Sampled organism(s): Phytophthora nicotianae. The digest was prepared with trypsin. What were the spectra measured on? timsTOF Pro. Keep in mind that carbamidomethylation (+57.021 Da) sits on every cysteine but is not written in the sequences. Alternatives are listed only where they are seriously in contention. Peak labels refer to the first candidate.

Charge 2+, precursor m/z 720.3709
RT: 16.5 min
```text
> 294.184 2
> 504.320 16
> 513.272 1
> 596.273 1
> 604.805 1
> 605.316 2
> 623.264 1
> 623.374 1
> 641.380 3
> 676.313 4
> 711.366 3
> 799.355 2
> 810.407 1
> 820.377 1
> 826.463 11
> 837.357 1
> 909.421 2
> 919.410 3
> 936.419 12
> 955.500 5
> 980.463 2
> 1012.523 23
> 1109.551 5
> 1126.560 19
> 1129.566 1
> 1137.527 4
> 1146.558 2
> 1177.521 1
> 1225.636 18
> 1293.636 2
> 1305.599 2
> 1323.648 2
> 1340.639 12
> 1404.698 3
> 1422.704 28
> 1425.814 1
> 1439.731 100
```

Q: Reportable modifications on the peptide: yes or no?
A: No reportable modification.

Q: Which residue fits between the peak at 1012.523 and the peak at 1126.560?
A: The interval measures 114.037 and matches asparagine (N), residue mass 114.043.

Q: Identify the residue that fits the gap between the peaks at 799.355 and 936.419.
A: The residue matching the gap of 137.064 is histidine (H), residue mass 137.059.

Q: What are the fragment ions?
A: 294.184 -> y2 +FK, 504.320 -> y4 +PL, 641.380 -> y5 +H, 826.463 -> y7 +NA, 955.500 -> y8 +E, 1012.523 -> y9 +G, 1126.560 -> y10 +N, 1225.636 -> y11 +V, 799.355 -> b8, 936.419 -> b9 +H, 1146.558 -> b11 +PL, 1293.636 -> b12 +F, 1109.551 -> y10-17, 604.805 -> y11-17^2, 1323.648 -> y12-17, 596.273 -> b6-18, 711.366 -> precursor-18^2, 1439.731 -> precursor

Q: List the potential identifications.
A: VDVNGENAHPLFK (confidence 0.99)

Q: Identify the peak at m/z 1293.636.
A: The peak at m/z 1293.636 belongs to b12, i.e. the first 12 residues (VDVNGENAHPLF), charge 1+.

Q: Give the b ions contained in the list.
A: b8, b9, b11 and b12.

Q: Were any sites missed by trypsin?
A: Missed sites: 0.